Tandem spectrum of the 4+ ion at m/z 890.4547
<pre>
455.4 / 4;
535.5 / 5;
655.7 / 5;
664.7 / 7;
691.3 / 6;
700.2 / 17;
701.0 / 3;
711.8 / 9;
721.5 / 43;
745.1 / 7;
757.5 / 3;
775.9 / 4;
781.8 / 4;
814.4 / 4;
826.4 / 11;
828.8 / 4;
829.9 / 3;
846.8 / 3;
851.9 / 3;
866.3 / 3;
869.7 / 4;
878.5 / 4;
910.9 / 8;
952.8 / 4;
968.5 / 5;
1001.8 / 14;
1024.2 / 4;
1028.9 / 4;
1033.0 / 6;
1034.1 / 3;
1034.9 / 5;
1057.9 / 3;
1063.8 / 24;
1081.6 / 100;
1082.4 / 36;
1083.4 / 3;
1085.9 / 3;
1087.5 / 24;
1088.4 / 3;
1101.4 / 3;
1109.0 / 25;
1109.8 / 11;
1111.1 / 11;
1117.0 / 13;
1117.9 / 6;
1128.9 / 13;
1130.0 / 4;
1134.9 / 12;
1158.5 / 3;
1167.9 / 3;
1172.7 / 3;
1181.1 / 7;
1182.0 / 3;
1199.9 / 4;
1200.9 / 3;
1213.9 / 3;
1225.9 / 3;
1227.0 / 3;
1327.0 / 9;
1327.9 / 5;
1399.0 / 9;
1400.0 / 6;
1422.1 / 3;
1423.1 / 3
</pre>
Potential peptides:
#1 SAAAASVFDHLEQAPEDPILGITVAYNKDPHPGK [55%]
#2 other [45%]
Neutral mass: 3557.790 Da
Peak annotations: 910.9 -> y17^2, 1081.6 -> y20^2, 721.5 -> y20^3, 700.2 -> b14^2, 1117.0 -> b22^2 or y21^2

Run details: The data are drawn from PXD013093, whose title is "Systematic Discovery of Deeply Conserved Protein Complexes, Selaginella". The sample was sourced from Selaginella moellendorffii. The sample: run type: fraction series; material: green tissue; extract: native protein extract, size exclusion chromatography; fraction: SEC fraction 26. Protease used: trypsin. Instrument | Orbitrap Fusion Lumos. Expect fragment mass errors of up to 0.5 m/z.